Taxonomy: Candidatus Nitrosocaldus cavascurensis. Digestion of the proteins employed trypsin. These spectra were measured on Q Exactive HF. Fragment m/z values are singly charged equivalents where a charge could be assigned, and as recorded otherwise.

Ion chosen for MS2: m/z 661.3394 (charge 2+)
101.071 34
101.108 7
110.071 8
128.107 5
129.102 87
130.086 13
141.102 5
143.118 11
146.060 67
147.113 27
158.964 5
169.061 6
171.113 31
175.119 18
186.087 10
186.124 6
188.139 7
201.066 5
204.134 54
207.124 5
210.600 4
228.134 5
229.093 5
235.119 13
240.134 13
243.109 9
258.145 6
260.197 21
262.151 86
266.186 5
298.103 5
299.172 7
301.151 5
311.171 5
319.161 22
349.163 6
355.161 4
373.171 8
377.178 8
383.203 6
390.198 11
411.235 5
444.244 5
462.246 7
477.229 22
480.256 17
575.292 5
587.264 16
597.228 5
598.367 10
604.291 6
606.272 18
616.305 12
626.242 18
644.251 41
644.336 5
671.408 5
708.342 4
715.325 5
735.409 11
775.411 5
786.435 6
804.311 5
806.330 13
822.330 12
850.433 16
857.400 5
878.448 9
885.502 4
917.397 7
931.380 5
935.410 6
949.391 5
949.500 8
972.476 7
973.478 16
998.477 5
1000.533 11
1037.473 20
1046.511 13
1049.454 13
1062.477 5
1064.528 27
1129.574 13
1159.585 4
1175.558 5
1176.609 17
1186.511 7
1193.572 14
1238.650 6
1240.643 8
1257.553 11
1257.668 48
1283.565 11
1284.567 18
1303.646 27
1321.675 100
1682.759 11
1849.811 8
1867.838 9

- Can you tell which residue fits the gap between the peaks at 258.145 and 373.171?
  Between the peaks lies a gap of 115.026, matching aspartate (D), for which the residue mass is 115.027.

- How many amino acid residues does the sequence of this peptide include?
  12 residues.

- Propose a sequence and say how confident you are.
  KEDVDGAM[Oxidation]SILK
Certainty: very strong, 99%
Also possible: none found

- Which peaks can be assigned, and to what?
  129.102 is y1-18; 1064.528 is y10; 147.113 is y1; 260.197 is y2; 587.264 is b5; 850.433 is y8; 1193.572 is y11; 130.086 is y1-17; 1046.511 is y10-18; 240.134 is b2-18; 1129.574 is y11-64; 735.409 is y7; 1000.533 is y10-64; 373.171 is b3; 949.500 is y9; 101.108 is a1; 349.163 is b7-18^2+; 258.145 is b2; 786.435 is y8-64; 671.408 is y7-64; 949.391 is b9; 1062.477 is b10; 715.325 is b7; 931.380 is b9-18; 998.477 is b10-64; 1175.558 is b11; 885.502 is y9-64; 355.161 is b3-18